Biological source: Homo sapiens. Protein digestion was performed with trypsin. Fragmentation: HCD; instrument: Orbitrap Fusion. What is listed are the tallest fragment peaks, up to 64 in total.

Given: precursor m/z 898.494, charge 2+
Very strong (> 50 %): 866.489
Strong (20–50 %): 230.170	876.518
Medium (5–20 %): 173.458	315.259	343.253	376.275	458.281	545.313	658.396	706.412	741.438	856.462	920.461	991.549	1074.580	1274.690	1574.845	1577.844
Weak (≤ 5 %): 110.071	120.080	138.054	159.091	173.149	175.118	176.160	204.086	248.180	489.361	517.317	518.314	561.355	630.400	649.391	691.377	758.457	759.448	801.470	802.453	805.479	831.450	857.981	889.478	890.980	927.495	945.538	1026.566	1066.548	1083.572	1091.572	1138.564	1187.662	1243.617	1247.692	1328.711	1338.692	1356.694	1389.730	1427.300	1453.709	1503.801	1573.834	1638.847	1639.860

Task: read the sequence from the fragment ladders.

The precursor ion at m/z 898.494 carries charge 2+, so its neutral mass is 1794.973 Da.

Take water plus a proton (19.018) as the start and read the y series from the C-terminus:
y1 376.275: +357.257 = K(+229.16)
y2 489.361: +113.086 = L/I
y3 649.391: +160.030 = C(+57.02)
y4 706.412: +57.021 = G
y5 805.479: +99.067 = V
y6 876.518: +71.039 = A
y7 991.549: +115.031 = tentatively D
y? 1338.692: +347.143 = an unassigned stretch
y? 1453.709: +115.017 = D
Subtract the last y ion from the whole peptide (MH+): 342.27 = L/I with the terminal +229.16

b series, read from the N-terminus, beginning at a proton (1.007):
b1 343.253: +342.246 = L/I with the terminal +229.16
b2 458.281: +115.028 = D
b3 545.313: +87.032 = S
b4 658.396: +113.083 = L/I
b6 920.461: +262.065 = a gap that fits D + M(+15.99), or M + M (order open)

Across the two ladders, b 658.396 to the complement of y 991.549: 147.04 = M(+15.99)

That gives [+229.1629]-LDSLM[+15.9949][gap 115.031]AVGC[+57.0215]LK[+229.1629]; these steps do not settle the rest. Any L could be I.

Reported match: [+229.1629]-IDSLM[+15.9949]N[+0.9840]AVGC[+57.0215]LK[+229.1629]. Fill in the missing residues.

- N[+0.9840]: calculated 115.027, observed 115.031
Peptide mass: 1794.963 Da (calculated).

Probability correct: 99%
What each peak is:
  376.275 y1 +K[+229.1629]
  489.361 y2 +L
  649.391 y3 +C[+57.0215]
  706.412 y4 +G
  805.479 y5 +V
  876.518 y6 +A
  991.549 y7 +N[+0.9840]
  1338.692 y10 +SLM[+15.9949]
  1453.709 y11 +D
  343.253 b1 +[+229.1629]-I
  458.281 b2 +D
  545.313 b3 +S
  658.396 b4 +L
  920.461 b6 +M[+15.9949]N[+0.9840]
  1074.580 y8-CH4SO
  1187.662 y9-CH4SO
  1274.690 y10-CH4SO
  1389.730 y11-CH4SO
  741.438 b5-CH4SO
  856.462 b6-CH4SO
  927.495 b7-CH4SO
  1026.566 b8-CH4SO
  1243.617 b10-CH4SO
  1356.694 b11-CH4SO
  315.259 a1
  517.317 a3
  630.400 a4
  866.489 precursor-CH4SO++
  889.478 precursor-H2O++
  230.170 tag ion